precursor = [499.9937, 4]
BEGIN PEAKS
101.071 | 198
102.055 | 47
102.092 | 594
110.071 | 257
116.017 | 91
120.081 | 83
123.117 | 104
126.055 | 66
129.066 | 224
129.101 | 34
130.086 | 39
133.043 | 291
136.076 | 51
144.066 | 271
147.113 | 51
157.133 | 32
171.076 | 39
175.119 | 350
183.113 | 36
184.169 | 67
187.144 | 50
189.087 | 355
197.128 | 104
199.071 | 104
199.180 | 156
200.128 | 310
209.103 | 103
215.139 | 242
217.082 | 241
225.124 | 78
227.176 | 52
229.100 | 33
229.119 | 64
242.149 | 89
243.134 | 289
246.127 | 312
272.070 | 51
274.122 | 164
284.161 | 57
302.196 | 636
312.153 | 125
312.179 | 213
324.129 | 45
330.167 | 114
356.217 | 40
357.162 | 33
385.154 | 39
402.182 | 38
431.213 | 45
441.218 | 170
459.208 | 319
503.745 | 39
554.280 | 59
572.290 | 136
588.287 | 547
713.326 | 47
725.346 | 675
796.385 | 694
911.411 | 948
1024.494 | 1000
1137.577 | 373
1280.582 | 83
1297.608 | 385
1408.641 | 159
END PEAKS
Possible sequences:
  DTLELQC(cam)LIDAHFEHR, 99%
Modified residues: carbamidomethylation on C7
Calculated mass: 1995.9473 Da
Error: -0.8 ppm
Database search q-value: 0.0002
Protein: Troponin T type 3a (Skeletal, fast) isoform X1 (tnnt3a, A0AC58IVY9)
Neutral mass: 1995.946 Da
Order not shown by the fragments: D1-T2
Peak labels: 101.071 -> immonium Q | 102.055 -> immonium E | 110.071 -> immonium H | 120.081 -> immonium F | 133.043 -> immonium C(cam) | 175.119 -> y1 | 187.144 -> int TL-28 | 189.087 -> a2 | 197.128 -> int TL-18 | 199.071 -> b2-18 | 199.180 -> int LI-28 | 209.103 -> int AH | 215.139 -> int TL | 217.082 -> b2 | 225.124 -> int LE-18 | 227.176 -> int LI | 229.119 -> int ID | 242.149 -> int LQ | 243.134 -> int LE | 246.127 -> int C(cam)L-28 | 274.122 -> int C(cam)L | 312.153 -> b3-18 | 312.179 -> y2 | 324.129 -> int DAH | 330.167 -> b3 | 356.217 -> int LEL | 402.182 -> int LQC(cam) | 431.213 -> a4 | 441.218 -> y3 | 459.208 -> b4 | 503.745 -> y8-18^2 | 554.280 -> b5-18 | 572.290 -> b5 | 588.287 -> y4 | 725.346 -> y5 | 796.385 -> y6 | 911.411 -> y7 | 1024.494 -> y8 | 1137.577 -> y9 | 1280.582 -> y10-17 | 1297.608 -> y10 | 1408.641 -> y11-17

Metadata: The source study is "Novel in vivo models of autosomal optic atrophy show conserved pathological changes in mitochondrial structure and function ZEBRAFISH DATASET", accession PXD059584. Sample: Danio rerio. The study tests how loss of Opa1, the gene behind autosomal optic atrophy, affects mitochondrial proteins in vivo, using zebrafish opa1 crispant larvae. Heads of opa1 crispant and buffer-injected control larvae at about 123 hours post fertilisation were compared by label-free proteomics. The sample: material: larval heads. Digestion of the proteins employed trypsin. The mass spectrometer used for acquisition was Q Exactive. Fragments with a clear isotope pattern were recalculated as singly charged ions.